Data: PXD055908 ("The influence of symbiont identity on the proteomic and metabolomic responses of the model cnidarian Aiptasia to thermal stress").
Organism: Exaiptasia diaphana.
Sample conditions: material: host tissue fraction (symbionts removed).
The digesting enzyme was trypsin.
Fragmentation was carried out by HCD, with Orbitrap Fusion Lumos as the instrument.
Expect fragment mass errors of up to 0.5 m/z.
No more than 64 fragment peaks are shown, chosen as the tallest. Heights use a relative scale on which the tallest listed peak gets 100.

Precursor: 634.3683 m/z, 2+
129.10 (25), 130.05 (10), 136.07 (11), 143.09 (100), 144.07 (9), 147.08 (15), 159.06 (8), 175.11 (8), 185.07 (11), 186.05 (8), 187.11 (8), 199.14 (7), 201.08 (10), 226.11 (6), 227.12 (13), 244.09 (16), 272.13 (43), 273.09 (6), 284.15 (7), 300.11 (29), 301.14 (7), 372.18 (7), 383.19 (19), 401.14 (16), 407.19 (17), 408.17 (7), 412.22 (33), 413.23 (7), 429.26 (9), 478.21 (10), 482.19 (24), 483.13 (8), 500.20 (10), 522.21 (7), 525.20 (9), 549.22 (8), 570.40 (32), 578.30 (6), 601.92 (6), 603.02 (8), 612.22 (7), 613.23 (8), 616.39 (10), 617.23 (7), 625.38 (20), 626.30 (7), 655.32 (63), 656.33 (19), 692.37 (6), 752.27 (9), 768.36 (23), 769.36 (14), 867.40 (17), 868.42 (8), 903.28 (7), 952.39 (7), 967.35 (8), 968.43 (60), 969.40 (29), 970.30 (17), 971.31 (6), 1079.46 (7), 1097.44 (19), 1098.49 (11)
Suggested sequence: [Carbamidomethyl]-LETVIPEGKPK, more likely than not, 80%; or another sequence or form, less likely, 20%
Neutral mass: 1266.722 Da
Fragment annotation: 147.08 y1, 244.09 y2, 372.18 y3, 429.26 y4, 655.32 y6, 768.36 y7, 867.40 y8, 968.43 y9, 1097.44 y10, 549.22 y10(2+), 300.11 b2, 401.14 b3, 500.20 b4, 613.23 b5, 129.10 y1-18, 226.11 y2-18, 227.12 y2-17, 412.22 y4-17, 1079.46 y10-18, 383.19 b3-18, 482.19 b4-18, 692.37 b6-18, 143.09 a1, 272.13 a2, 625.38 p-18(2+), 413.23 y4-17+i, 656.33 y6+i, 769.36 y7+i, 868.42 y8+i, 969.40 y9+i, 1098.49 y10+i